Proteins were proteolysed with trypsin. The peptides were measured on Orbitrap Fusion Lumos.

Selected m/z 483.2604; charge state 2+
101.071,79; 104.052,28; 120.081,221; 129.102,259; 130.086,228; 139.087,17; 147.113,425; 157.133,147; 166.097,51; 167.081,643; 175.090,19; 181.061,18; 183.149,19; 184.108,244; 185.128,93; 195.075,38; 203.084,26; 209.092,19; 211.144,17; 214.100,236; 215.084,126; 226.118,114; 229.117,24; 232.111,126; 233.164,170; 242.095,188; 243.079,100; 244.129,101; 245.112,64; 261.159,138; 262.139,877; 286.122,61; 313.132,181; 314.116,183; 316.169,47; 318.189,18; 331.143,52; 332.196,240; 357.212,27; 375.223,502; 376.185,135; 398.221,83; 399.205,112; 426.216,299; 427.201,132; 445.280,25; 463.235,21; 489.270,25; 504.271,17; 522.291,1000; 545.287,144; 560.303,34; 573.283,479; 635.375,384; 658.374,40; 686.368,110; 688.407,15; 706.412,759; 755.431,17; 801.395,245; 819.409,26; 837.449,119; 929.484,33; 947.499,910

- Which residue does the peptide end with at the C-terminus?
  Lysine (K).

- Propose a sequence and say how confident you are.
  QMALFLDK (confidence 0.99)

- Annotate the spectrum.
  522.291,y4
262.139,y2
706.412,y6
375.223,y3
573.283,b5-18
147.113,y1
635.375,y5
426.216,b4-18
129.102,y1-18
801.395,b7-18
332.196,ALF internal
130.086,y1-17
120.081,imm F
242.095,b2-18
314.116,b3-17
313.132,b3-18
233.164,LF-28 internal
157.133,AL-28 internal
261.159,LF internal
376.185,FLD internal
427.201,b4-17
232.111,a2
837.449,y7
686.368,b6-18
244.129,y2-18
243.079,b2-17
185.128,AL internal
101.071,a1
245.112,y2-17
331.143,b3
316.169,MAL internal
104.052,imm M
357.212,y3-18
819.409,b7
203.084,MA internal
489.270,LFLD internal
445.280,ALFL internal
229.117,LD internal
463.235,MALF internal
175.090,MA-28 internal
318.189,y5^2
688.407,y6-18

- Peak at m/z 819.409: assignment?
  Assignment for m/z 819.409: b7, i.e. the first 7 residues (QMALFLD), charge 1+.

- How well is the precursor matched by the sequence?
  Expected m/z 483.2599; deviation +1.1 ppm.

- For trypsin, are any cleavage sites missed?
  Zero.

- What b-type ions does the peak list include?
  b3 and b7.